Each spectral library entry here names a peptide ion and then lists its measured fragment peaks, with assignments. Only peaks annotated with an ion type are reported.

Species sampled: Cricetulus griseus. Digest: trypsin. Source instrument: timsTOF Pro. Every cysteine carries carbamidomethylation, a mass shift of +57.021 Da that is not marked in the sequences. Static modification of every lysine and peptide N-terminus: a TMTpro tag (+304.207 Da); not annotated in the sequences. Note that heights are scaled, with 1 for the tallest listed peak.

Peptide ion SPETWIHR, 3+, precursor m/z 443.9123
110.072[1.00] H immonium
159.093[0.67] W immonium
364.250[0.06] a1
392.248[0.19] b1
590.349[0.04] a3
611.340[0.03] y4
618.340[0.08] b3
695.368[0.02] y5-NH3
701.382[0.02] b4-H2O
712.387[0.03] y5
ID confidence: high

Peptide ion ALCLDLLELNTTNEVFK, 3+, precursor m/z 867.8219
216.099[0.14] NT internal
376.248[0.03] b1
451.319[0.22] y1
471.243[0.03] DLLE internal
489.339[0.10] b2
598.386[0.74] y2
649.366[0.26] b3
676.872[0.03] y9-NH3++
697.454[0.41] y3
762.451[0.12] b4
808.502[0.05] y4-H2O
826.495[0.17] y4
877.475[1.00] b5
940.539[0.21] y5
990.564[0.87] b6
1041.595[0.17] y6
1103.650[0.43] b7
1142.636[0.05] y7
1232.694[0.27] b8
1239.654[0.03] y8-NH3
1256.679[0.06] y8
1345.777[0.06] b9
1542.858[0.07] b11-H2O
1560.850[0.15] b11
1643.892[0.13] b12-H2O
1887.968[0.04] b14-NH3
1986.034[0.04] b15-H2O
ID confidence: very high